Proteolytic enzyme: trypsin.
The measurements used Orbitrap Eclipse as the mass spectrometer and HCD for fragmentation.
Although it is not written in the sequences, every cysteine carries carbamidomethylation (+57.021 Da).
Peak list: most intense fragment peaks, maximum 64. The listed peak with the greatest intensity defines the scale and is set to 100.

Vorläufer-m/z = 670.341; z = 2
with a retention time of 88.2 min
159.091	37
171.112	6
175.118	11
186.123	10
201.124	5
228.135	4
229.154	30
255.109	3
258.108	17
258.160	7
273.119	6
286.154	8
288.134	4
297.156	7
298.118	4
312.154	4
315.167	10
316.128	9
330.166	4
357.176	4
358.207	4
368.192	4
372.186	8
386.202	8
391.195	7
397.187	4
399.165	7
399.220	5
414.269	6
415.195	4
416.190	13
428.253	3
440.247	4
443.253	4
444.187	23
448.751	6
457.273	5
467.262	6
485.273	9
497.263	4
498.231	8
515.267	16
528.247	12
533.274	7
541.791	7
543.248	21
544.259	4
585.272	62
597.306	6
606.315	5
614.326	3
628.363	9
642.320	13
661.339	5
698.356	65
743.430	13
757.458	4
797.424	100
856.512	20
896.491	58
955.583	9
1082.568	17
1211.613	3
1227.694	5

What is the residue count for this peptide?
Length: 12 residues.

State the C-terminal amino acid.
Arginine, symbol R.

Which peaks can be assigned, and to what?
159.091: immonium W, 171.112: internal LG, 175.118: y1, 258.108: b3, 286.154: y2-H2O, 288.134: internal EW-CO, 298.118: internal EW-H2O, 316.128: internal EW, 391.195: y3, 397.187: internal EWV-H2O, 399.220: y7++, 415.195: internal EWV, 416.190: a4, 444.187: b4, 448.751: y8++, 528.247: y4, 533.274: y9-NH3++, 541.791: y9++, 543.248: b5, 585.272: y5, 597.306: y10-H2O++, 606.315: y10++, 614.326: a6, 642.320: b6, 661.339: precursor-H2O++, 698.356: y6, 797.424: y7, 896.491: y8, 1082.568: y9, 1211.613: y10

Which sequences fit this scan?
GAEWVVLGHSER
Probability correct: 99%
Close rivals: nothing close

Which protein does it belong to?
Triosephosphate isomerase (A0A8C2N272), residues 125 to 136 (shared; other genes: 3).

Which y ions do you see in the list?
y1, y3, y4, y5, y6, y7, y8, y9 and y10.

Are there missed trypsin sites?
It has none.

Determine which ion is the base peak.
The annotation at m/z 797.424 is y7, which stands for the last 7 residues (VLGHSER), charge 1+.